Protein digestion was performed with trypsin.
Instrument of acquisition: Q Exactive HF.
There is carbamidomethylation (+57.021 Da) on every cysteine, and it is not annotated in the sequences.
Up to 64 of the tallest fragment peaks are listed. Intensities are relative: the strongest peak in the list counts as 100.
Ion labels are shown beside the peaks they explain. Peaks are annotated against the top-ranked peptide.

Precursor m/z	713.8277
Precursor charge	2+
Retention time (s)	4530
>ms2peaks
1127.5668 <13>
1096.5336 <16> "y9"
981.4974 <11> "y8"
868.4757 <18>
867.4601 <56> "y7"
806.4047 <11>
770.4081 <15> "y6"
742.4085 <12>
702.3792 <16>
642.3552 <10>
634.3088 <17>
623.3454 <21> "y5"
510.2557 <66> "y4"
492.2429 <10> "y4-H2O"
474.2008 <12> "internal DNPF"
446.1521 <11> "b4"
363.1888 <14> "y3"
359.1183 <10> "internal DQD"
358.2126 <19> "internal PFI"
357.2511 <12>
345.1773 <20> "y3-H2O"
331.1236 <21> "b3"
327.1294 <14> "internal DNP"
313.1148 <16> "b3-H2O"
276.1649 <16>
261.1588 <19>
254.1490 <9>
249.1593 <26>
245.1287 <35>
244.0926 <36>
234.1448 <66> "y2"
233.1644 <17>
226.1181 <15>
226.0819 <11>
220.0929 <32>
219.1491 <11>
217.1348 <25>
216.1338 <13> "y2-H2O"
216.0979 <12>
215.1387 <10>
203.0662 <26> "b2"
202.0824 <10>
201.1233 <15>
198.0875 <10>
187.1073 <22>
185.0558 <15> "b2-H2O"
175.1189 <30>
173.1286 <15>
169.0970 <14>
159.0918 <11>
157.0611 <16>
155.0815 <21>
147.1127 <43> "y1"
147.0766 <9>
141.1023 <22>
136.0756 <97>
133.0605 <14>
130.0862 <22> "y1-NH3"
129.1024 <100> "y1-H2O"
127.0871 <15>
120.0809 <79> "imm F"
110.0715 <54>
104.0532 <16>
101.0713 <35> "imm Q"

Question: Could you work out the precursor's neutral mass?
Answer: Subtract 1.00728 from the m/z and multiply the result by 2: 1425.641 Da.

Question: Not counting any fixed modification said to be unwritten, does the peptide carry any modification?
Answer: No, nothing to report.

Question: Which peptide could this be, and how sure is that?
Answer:
1) SDQDNPFIFESK 99%

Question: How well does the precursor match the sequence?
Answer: The m/z should be 713.8279 in theory, so the error is -0.3 ppm.

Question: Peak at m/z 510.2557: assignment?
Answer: Ion y4 is the peak at m/z 510.2557: the last 4 residues (FESK), charge 1+.